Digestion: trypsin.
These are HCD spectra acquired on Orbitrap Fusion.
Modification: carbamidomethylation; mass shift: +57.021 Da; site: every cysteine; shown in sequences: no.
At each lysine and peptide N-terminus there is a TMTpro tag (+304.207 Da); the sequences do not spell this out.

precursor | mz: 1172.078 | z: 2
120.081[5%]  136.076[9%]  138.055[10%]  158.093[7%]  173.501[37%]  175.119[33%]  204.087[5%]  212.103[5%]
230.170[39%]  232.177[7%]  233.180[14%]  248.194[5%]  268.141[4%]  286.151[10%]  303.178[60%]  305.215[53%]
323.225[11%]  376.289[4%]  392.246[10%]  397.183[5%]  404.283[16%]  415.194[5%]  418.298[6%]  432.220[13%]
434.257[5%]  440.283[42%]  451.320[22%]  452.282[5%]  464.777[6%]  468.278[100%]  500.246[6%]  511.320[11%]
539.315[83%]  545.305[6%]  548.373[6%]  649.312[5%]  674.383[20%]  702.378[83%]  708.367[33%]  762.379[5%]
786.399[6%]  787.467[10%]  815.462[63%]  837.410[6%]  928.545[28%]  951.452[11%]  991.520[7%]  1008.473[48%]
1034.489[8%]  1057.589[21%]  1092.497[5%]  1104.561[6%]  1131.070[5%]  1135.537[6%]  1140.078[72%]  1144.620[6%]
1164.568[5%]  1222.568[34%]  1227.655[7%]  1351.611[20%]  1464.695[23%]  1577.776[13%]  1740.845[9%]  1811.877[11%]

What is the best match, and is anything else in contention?
YAYLLESTM[Oxidation]NEYIEQR
Conf.: 0.99

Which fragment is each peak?
| m/z | ion |
|---|---|
| 136.076 | imm. Y |
| 158.093 | y1-NH3 |
| 175.119 | y1 |
| 286.151 | y2-NH3 |
| 303.178 | y2 |
| 305.215 | cleaved tag |
| 415.194 | y3-NH3 |
| 432.220 | y3 |
| 440.283 | a1 |
| 468.278 | b1 |
| 511.320 | a2 |
| 539.315 | b2 |
| 545.305 | y4 |
| 674.383 | a3 |
| 702.378 | b3 |
| 708.367 | y5 |
| 787.467 | a4 |
| 815.462 | b4 |
| 837.410 | y6 |
| 928.545 | b5 |
| 951.452 | y7 |
| 1034.489 | y8-CH4SO |
| 1057.589 | b6 |
| 1135.537 | y9-CH4SO |
| 1140.078 | prec-CH4SO^2+ |
| 1144.620 | b7 |
| 1222.568 | y10-CH4SO |
| 1227.655 | b8-H2O |
| 1351.611 | y11-CH4SO |
| 1464.695 | y12-CH4SO |
| 1577.776 | y13-CH4SO |
| 1740.845 | y14-CH4SO |
| 1811.877 | y15-CH4SO |

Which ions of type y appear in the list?
y1, y2, y3, y4, y5, y6 and y7.